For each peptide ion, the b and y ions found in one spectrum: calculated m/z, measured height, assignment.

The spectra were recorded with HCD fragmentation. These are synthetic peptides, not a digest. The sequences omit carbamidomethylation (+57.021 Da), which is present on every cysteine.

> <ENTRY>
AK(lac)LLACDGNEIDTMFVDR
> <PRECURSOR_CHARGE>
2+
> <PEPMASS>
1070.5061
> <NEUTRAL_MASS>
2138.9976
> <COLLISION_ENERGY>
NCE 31
#m/z Intensity assignment
175.119 75 y1
272.160 100 b2
290.146 24 y2
385.245 93 b3
389.214 22 y3
498.329 38 b4
536.283 21 y4
563.266 10 y9^2+
569.366 14 b5
667.323 8 y5
878.387 20 y15^2+
883.398 18 y7
996.482 27 y8
1034.988 14 y17^2+
1125.525 3 y9
1372.641 14 b12
1411.616 10 y12
$$$$

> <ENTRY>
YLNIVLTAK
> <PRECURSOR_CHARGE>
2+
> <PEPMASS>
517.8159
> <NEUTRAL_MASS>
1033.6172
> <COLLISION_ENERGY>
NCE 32
#m/z Intensity assignment
147.113 42 y1
218.150 8 y2
277.155 42 b2
319.198 19 y3
391.198 23 b3
432.282 97 y4
504.282 6 b4
531.350 33 y5
603.350 11 b5
644.434 19 y6
758.477 100 y7
871.561 20 y8
$$$$

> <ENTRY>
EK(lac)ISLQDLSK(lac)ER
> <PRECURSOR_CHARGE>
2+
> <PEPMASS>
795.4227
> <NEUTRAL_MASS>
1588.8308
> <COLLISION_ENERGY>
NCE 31
#m/z Intensity assignment
175.119 56 y1
304.162 21 y2
330.166 94 b2
386.216 2 b6^2+
443.250 12 b3
500.271 1 b8^2+
504.278 18 y3
530.282 5 b4
591.310 32 y4
630.843 1 y10^2+
643.366 1 b5
704.394 22 y5
730.901 2 y11^2+
771.425 2 b6
819.421 42 y6
886.452 6 b7
947.479 70 y7
1060.563 39 y8
1086.568 18 b9
1147.595 100 y9
1260.679 43 y10
1286.684 2 b10
1415.726 1 b11
$$$$

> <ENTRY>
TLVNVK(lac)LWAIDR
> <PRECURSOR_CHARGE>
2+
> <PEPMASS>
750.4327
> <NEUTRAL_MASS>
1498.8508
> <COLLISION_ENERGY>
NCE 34
#m/z Intensity assignment
175.119 30 y1
215.139 5 b2
314.207 35 b3
428.250 100 b4
527.319 6 b5
727.435 12 b6
840.519 10 b7
$$$$

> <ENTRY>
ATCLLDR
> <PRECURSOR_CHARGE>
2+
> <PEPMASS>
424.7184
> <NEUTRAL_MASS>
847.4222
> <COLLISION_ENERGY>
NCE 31
#m/z Intensity assignment
173.092 38 b2
175.119 49 y1
290.146 20 y2
333.123 5 b3
338.676 26 y5^2+
389.200 12 y6^2+
403.230 61 y3
516.314 61 y4
559.291 1 b5
676.345 100 y5
777.392 9 y6
$$$$

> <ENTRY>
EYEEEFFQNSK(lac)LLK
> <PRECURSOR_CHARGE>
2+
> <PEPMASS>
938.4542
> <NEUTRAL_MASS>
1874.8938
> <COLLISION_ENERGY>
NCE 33
#m/z Intensity assignment
147.113 85 y1
260.197 34 y2
293.113 43 b2
422.156 17 b3
573.397 27 y4
660.429 29 y5
774.472 39 y6
873.933 23 y13^2+
902.531 50 y7
1049.599 100 y8
1196.667 62 y9
1325.710 33 y10
1454.753 22 y11
1583.795 15 y12
$$$$

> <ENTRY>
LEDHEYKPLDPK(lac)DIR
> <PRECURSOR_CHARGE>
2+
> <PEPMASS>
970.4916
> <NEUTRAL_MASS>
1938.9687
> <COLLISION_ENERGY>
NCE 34
#m/z Intensity assignment
175.119 18 y1
288.203 46 y2
495.220 18 b4
624.262 38 b5
700.399 100 y5
787.326 26 b6
791.915 8 y12^2+
915.421 12 b7
1025.563 61 y8
1153.658 11 y9
1240.584 12 b10
1316.721 15 y10
1652.780 4 b13
$$$$

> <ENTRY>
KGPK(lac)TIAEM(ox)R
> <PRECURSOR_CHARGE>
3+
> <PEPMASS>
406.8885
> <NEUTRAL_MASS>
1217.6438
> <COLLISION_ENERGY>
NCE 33
#m/z Intensity assignment
175.119 100 y1
186.124 38 b2
242.150 9 b4^2+
283.176 10 b3
322.154 29 y2
451.197 28 y3
483.293 17 b4
522.234 88 y4
584.340 42 b5
697.424 6 b6
$$$$

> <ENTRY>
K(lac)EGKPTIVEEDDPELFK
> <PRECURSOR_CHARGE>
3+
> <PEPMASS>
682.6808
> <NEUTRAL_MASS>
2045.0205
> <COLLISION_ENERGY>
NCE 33
#m/z Intensity assignment
147.113 11 y1
294.181 29 y2
306.671 1 b5^2+
317.184 5 y5^2+
330.166 23 b2
357.195 3 b6^2+
387.187 7 b3
407.265 18 y3
413.737 10 b7^2+
463.271 3 b8^2+
515.282 10 b4
527.793 3 b9^2+
536.308 3 y4
592.314 1 b10^2+
612.335 1 b5
633.361 100 y5
707.341 1 b12^2+
713.383 21 b6
748.388 16 y6
766.380 3 y13^2+
820.388 1 b14^2+
826.467 51 b7
863.415 27 y7
923.459 2 y16^2+
925.535 15 b8
992.457 35 y8
1054.578 6 b9
1121.500 51 y9
1183.620 1 b10
1220.568 19 y10
1333.652 2 y11
1413.674 3 b12
1531.753 3 y13
$$$$

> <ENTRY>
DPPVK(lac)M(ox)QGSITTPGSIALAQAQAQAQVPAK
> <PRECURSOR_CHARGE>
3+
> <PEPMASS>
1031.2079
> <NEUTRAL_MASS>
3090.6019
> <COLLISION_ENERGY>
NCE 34
#m/z Intensity assignment
147.113 49 y1
213.087 41 b2
218.150 28 y2
315.203 100 y3
414.271 16 y4
570.312 16 y11^2+
613.367 26 y6
1141.556 21 b10
1210.654 28 y12
1242.604 21 b11
1343.651 25 b12
$$$$

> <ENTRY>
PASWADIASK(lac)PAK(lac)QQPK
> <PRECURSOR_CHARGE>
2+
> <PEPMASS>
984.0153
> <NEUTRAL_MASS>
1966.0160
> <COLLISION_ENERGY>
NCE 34
#m/z Intensity assignment
147.113 14 y1
169.097 26 b2
244.166 24 y2
256.129 38 b3
372.224 16 y3
442.208 17 b4
500.283 15 y4
513.246 9 b5
628.273 51 b6
700.399 15 y5
741.357 10 b7
771.436 7 y6
868.489 100 y7
1068.605 22 y8
1155.637 31 y9
1226.674 57 y10
1339.758 22 y11
1454.785 16 y12
1525.822 12 y13
$$$$

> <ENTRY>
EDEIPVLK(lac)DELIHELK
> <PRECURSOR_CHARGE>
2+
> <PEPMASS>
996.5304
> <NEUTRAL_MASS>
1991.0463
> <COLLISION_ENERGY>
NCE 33
#m/z Intensity assignment
147.113 9 y1
245.077 45 b2
260.197 9 y2
374.119 100 b3
389.239 7 y3
487.203 4 b4
526.298 46 y4
584.256 3 b5
639.382 12 y5
655.372 5 y10^2+
683.325 5 b6
752.466 8 y6
753.432 27 y12^2+
881.509 14 y7
996.525 35 b8
1196.652 26 y9
1309.736 34 y10
1408.805 8 y11
1505.857 85 y12
$$$$